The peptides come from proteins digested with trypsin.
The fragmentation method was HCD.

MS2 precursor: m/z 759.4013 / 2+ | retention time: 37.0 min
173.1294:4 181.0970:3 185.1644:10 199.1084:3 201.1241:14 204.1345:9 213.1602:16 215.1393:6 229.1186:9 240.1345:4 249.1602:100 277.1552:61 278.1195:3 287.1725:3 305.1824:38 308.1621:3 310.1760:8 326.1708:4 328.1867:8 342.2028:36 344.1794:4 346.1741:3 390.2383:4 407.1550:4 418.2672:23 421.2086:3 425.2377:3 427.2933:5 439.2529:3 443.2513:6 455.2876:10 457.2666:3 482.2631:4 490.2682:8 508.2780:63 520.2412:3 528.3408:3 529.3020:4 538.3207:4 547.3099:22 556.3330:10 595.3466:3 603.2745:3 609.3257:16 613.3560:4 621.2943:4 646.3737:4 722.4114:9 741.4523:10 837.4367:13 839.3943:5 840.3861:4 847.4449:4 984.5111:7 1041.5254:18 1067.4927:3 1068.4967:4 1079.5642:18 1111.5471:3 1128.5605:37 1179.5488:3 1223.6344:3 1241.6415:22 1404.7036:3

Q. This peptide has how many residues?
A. Its length is 13 residues.

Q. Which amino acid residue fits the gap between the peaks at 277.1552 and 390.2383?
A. The spacing comes out at 113.0831. That corresponds to leucine or isoleucine (L/I), residue mass 113.0841.

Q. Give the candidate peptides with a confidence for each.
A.
* LYLSGFDLTPTYK | 99%

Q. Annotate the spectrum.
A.
m/z 310.1760: y2
m/z 508.2780: y4
m/z 609.3257: y5
m/z 722.4114: y6
m/z 837.4367: y7
m/z 984.5111: y8
m/z 1041.5254: y9
m/z 1128.5605: y10
m/z 1241.6415: y11
m/z 1404.7036: y12
m/z 277.1552: b2
m/z 390.2383: b3
m/z 490.2682: y4-H2O
m/z 1223.6344: y11-H2O
m/z 249.1602: a2
m/z 173.1294: internal LS-CO
m/z 181.0970: internal TP-H2O
m/z 199.1084: internal TP
m/z 201.1241: internal LS
m/z 215.1393: internal LT
m/z 229.1186: internal DL
m/z 407.1550: internal SGFD
m/z 421.2086: internal YLSG

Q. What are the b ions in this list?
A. b2 and b3.

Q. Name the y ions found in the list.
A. y2, y4, y5, y6, y7, y8, y9, y10, y11 and y12.

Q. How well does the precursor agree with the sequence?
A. Compared with the calculated m/z (759.3979), the error amounts to +4.4 ppm.